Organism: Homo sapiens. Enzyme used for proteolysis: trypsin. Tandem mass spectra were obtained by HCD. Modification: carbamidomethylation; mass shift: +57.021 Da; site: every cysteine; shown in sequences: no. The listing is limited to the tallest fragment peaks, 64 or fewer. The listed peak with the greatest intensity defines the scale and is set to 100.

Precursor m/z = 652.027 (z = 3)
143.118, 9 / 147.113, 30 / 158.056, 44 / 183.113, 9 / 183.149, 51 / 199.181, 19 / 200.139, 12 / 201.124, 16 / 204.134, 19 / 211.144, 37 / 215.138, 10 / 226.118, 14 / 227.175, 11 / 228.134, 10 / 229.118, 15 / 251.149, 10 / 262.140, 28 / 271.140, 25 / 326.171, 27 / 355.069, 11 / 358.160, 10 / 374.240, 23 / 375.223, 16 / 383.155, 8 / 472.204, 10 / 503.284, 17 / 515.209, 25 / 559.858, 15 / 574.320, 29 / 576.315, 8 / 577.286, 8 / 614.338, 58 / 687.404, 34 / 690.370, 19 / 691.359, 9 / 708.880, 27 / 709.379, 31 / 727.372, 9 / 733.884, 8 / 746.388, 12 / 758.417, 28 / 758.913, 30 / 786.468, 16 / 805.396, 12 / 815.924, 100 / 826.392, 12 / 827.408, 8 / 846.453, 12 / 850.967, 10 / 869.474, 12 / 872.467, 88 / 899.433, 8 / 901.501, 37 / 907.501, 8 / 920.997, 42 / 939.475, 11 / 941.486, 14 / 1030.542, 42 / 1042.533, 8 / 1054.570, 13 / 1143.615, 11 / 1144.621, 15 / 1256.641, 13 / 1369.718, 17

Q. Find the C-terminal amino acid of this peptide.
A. Lysine (K)

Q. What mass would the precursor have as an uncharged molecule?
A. By the relation M = (m/z − 1.00728) × 3, M is 1953.059 Da.

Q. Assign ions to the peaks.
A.
147.113	y(1)+
183.149	a(2)+
211.144	b(2)+
262.140	y(2)+
326.171	int PLD
375.223	y(3)+
577.286	y(5)+
690.370	y(6)+
708.880	y(12)++
709.379	y(12)++ isotope
758.417	y(13)++
758.913	y(13)++ isotope
805.396	y(7)+
815.924	y(14)++
872.467	y(15)++
920.997	y(16)++

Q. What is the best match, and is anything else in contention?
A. LPLDVLGRVWDLSDIDK
Probability correct: 99%

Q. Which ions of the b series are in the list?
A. b2.

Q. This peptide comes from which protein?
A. Epidermal growth factor receptor substrate 15-like 1 (EPS15L1, Q9UBC2), residues 159 to 175.

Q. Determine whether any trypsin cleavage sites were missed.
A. 1 in total, after R8.